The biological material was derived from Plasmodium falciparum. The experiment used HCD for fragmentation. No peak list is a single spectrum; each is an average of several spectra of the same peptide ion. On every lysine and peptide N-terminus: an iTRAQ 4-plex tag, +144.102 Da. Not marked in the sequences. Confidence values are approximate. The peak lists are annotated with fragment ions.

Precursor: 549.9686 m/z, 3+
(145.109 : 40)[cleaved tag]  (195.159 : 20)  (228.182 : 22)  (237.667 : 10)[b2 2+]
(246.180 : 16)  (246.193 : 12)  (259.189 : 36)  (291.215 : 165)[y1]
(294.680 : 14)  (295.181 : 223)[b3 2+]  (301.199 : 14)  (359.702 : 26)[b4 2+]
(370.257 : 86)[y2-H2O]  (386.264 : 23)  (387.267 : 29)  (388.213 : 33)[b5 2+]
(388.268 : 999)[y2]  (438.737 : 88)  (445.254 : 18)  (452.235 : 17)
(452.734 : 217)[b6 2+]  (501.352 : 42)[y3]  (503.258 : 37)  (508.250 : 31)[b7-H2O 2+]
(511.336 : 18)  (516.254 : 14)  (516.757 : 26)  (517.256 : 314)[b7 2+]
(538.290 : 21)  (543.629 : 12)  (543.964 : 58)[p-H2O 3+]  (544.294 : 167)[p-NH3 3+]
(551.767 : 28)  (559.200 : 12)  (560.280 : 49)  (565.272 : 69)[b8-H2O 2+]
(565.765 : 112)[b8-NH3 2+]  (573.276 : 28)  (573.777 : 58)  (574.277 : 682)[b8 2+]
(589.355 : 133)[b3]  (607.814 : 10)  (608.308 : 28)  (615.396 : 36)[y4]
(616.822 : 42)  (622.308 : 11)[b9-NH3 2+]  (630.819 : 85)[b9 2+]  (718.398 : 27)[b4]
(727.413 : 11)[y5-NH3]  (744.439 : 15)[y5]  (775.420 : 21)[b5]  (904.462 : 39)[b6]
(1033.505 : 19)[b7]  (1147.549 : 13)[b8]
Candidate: KGDEGEENIPK
Assignment confidence: 99%
Modified residues: only the fixed ones; Elemental formula: C62[13C]9H118N17[15N]3O24; Theoretical neutral mass: 1646.8841 Da; Matched intensity: 84%; Cleavages seen: 9 of 10; From protein: Peptidyl-prolyl cis-trans isomerase FKBP35 (FKBP35, Q8I4V8); Location: 25-35; Protein's organism: Plasmodium falciparum; Order taken from the database: K1-G2